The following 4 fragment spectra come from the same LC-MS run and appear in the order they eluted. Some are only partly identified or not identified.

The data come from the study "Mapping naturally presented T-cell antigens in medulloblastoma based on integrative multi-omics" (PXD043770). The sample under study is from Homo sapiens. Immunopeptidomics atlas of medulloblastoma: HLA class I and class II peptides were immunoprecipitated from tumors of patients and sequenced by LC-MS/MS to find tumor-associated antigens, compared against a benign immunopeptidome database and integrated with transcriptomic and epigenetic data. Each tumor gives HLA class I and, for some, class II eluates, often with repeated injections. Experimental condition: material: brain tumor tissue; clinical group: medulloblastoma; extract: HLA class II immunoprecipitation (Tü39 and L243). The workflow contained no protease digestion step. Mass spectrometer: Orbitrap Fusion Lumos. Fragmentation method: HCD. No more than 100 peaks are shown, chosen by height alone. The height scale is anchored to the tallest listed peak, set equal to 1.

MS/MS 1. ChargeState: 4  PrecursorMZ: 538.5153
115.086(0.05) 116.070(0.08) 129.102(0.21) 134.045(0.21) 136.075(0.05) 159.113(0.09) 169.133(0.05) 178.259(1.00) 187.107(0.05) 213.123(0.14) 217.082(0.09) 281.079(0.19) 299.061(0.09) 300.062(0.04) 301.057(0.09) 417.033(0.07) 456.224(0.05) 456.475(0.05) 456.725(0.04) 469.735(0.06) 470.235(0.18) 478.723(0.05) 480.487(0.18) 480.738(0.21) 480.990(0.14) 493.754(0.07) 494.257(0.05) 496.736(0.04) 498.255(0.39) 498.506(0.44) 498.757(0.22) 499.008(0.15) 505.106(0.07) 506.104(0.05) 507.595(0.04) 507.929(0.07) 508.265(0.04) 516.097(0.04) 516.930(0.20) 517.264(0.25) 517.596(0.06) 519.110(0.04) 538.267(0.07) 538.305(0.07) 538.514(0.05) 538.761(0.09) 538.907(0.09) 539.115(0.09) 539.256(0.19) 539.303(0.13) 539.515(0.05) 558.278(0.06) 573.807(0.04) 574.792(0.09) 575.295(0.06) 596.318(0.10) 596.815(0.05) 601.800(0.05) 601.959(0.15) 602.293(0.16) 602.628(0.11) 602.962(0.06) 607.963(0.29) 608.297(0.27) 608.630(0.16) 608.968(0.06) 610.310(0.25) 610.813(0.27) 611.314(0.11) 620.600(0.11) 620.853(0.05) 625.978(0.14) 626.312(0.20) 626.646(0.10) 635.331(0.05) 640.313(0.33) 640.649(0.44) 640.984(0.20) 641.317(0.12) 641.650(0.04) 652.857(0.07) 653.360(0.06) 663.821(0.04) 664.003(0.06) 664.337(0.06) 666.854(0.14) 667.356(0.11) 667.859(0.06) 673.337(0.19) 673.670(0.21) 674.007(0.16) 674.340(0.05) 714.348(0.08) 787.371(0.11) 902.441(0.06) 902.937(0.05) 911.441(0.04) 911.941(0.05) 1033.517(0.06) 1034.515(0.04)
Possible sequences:
- SPREPGYKAEGKYKDDPVD	0.95
Mods: none
Formula: C94H143N25O33
Theoretical neutral mass: 2150.0280 Da
Explained intensity: 29%
Protein: Thyroid hormone receptor-associated protein 3 (THRAP3, Q9Y2W1)
Taxon: Homo sapiens
Ions assigned: 134.05 (y1 +D), 470.24 (b4), 787.37 (b7 +PGY), 493.75 (b9^2 +KA), 558.28 (b10^2 +E), 911.44 (b16^2), 607.96 (b16^3), 640.31 (b17^3 +P), 673.34 (b18^3 +V), 902.44 (b16-H2O^2), 538.51 (prec^4), 136.08 (immonium Y), 494.26 (b9^2 M+1), 538.76 (prec^4 M+1), 608.30 (b16^3 M+1), 608.63 (b16^3 M+2), 608.97 (b16^3 M+3), 640.65 (b17^3 M+1), 640.98 (b17^3 M+2), 641.32 (b17^3 M+3), 673.67 (b18^3 M+1), 674.01 (b18^3 M+2), 674.34 (b18^3 M+3), 902.94 (b16-H2O^2 M+1), 911.94 (b16^2 M+1)

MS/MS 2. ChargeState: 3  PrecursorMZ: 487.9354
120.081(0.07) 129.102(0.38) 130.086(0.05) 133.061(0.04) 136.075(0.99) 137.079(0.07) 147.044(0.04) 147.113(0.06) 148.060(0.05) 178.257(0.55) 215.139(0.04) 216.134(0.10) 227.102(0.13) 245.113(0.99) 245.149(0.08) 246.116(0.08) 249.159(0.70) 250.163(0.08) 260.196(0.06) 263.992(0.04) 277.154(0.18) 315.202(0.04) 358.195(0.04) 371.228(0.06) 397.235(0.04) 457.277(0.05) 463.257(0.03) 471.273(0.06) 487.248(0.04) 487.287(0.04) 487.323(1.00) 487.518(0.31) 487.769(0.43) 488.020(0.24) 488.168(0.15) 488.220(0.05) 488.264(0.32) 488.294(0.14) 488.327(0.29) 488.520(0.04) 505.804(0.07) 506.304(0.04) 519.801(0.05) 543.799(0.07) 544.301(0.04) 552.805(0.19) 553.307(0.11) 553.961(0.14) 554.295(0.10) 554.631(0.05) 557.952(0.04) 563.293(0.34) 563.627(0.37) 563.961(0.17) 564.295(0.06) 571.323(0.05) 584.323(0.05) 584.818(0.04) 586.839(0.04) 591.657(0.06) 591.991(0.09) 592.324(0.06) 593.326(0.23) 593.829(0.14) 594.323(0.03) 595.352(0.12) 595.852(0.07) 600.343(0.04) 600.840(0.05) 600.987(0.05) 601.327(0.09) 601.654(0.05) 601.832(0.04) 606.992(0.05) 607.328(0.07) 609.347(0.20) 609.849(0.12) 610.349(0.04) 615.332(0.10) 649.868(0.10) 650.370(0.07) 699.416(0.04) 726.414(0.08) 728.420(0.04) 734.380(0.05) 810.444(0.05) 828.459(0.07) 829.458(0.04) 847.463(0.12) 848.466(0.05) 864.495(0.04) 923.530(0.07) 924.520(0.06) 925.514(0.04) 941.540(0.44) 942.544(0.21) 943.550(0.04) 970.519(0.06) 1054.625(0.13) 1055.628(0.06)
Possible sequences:
- YLSKNQLKELPE	0.98
Mods: none
Formula: C66H108N16O21
Theoretical neutral mass: 1460.7875 Da
Explained intensity: 39%
Protein: Decorin (DCN, P07585)
Taxon: Homo sapiens
Ions assigned: 148.06 (y1 +E), 245.11 (y2 +P), 358.20 (y3 +L), 615.33 (y5 +KE), 728.42 (y6 +L), 970.52 (y8 +NQ), 593.33 (y10^2 +SK), 649.87 (y11^2 +L), 277.15 (b2 +YL), 734.38 (b6), 847.46 (b7 +L), 552.81 (b9^2 +KE), 609.35 (b10^2 +L), 227.10 (y2-H2O), 584.32 (y10-H2O^2), 543.80 (b9-H2O^2), 600.34 (b10-H2O^2), 249.16 (a2), 216.13 (int(SK)), 371.23 (int(LKE)), 136.08 (immonium Y), 137.08 (immonium Y M+1), 246.12 (y2 M+1), 250.16 (a2 M+1), 544.30 (b9-H2O^2 M+1), 553.31 (b9^2 M+1), 593.83 (y10^2 M+1), 600.84 (b10-H2O^2 M+1), 609.85 (b10^2 M+1), 610.35 (b10^2 M+2), 650.37 (y11^2 M+1), 848.47 (b7 M+1)

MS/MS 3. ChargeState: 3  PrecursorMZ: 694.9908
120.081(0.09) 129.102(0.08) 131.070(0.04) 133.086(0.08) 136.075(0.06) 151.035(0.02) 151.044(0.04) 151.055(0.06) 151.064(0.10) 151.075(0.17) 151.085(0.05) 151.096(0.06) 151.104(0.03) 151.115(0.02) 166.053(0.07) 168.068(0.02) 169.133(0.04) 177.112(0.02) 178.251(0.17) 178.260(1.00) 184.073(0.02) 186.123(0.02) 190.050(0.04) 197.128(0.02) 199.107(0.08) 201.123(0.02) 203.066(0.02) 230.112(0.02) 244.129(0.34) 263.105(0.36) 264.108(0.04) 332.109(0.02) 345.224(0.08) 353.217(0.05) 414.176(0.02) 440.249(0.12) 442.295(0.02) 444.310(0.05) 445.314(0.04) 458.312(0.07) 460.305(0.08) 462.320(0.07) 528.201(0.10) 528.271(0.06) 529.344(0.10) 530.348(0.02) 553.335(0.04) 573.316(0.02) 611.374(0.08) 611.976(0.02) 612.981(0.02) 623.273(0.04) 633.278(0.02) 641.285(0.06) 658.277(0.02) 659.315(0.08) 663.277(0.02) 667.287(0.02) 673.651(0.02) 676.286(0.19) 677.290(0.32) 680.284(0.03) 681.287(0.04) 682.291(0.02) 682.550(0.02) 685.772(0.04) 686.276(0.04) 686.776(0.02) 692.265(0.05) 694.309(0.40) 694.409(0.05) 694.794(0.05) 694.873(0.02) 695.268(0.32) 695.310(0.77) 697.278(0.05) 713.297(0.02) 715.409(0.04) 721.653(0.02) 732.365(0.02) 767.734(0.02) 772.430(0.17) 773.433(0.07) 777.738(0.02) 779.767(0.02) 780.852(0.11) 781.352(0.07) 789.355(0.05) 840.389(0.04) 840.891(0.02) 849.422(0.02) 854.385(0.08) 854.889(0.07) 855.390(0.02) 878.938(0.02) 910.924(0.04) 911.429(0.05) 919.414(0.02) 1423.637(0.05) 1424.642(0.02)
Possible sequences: no reliable match

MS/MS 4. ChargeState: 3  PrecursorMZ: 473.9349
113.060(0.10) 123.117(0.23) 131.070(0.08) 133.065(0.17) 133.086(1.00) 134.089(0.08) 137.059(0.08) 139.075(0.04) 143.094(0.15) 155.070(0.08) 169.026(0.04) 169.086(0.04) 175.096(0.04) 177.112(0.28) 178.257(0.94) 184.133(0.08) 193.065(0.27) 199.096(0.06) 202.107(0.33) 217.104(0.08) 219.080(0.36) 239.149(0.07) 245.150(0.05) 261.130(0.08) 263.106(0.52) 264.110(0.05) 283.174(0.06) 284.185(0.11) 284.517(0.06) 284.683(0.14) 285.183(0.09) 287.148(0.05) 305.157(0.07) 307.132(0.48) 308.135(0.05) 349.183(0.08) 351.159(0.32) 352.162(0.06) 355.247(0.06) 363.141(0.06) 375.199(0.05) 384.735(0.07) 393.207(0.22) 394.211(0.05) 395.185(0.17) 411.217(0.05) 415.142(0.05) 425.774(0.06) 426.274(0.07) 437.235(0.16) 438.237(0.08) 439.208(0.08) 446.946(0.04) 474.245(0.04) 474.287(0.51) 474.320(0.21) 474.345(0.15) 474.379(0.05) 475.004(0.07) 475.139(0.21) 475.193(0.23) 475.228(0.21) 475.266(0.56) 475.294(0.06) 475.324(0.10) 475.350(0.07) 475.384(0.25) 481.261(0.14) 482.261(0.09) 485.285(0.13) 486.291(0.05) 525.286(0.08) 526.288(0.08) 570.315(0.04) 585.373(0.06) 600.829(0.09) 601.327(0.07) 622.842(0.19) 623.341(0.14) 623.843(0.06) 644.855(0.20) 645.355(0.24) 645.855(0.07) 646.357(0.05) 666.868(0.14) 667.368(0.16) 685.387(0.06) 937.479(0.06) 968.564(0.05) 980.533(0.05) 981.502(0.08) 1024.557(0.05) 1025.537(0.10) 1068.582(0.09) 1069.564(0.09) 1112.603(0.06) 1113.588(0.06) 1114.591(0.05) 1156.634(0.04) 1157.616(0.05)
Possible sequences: no reliable match